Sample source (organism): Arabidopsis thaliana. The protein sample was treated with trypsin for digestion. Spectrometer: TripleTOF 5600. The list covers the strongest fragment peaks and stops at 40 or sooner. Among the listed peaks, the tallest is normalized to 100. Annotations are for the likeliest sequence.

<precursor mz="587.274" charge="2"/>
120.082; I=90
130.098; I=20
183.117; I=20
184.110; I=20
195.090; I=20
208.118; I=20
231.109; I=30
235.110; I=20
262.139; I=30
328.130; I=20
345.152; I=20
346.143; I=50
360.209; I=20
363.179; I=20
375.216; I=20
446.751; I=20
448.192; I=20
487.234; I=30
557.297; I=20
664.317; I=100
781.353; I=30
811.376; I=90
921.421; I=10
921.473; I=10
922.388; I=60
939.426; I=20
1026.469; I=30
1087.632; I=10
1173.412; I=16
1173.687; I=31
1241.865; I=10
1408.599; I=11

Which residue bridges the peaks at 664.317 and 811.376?
They sit 147.059 apart, and that matches phenylalanine (F) (residue mass 147.068).

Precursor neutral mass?
M = (m/z − 1.00728) × 2 = 1172.533 Da.

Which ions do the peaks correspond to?
262.139 is y2, 664.317 is y6, 811.376 is y7, 939.426 is y8, 1026.469 is y9, 235.110 is b2, 921.421 is y8-H2O, 345.152 is b3-H2O, 346.143 is b3-NH3, 120.082 is imm. F

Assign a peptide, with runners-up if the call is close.
* FSQFSSDLDK: very strong

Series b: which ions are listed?
b2.

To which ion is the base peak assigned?
m/z 664.317 = y6; the last 6 residues (SSDLDK), charge 1+.

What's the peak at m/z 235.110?
At m/z 235.110 the ion is b2, which denotes the first 2 residues (FS), charge 1+.

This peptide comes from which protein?
ATP synthase subunit alpha, chloroplastic (atpA, P56757), residues 396 to 405.